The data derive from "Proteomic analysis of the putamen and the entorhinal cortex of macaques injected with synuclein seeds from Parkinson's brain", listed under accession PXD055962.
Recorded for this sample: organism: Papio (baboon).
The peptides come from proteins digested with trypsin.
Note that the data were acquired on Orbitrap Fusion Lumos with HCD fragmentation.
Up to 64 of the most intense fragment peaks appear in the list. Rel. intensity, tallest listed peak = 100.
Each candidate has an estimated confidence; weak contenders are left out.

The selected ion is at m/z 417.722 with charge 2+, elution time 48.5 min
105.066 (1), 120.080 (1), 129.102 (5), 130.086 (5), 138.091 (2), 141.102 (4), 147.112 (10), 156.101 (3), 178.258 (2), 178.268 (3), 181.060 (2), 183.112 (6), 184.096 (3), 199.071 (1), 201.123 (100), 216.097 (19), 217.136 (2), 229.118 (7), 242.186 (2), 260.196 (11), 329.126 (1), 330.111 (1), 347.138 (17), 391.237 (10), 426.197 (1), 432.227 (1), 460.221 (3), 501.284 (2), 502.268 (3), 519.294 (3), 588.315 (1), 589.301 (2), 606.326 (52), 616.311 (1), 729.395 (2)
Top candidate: DLSQMLK (confidence 98%)
Formula: C35H63N9O12S
Bonds covered: 5 of 6
Peak labels:
  201.123 a_2
  606.326 y_5
  216.097 internal SQ
  347.138 internal SQM
  260.196 y_2
  391.237 y_3
  147.112 y_1
  229.118 b_2
  129.102 y_1-H2O
  130.086 y_1-NH3
  502.268 y_4-NH3
  519.294 y_4
  460.221 internal LSQM
  501.284 y_4-H2O
  242.186 y_2-H2O
  589.301 y_5-NH3
  588.315 y_5-H2O
  426.197 b_4-H2O
  329.126 internal SQM-H2O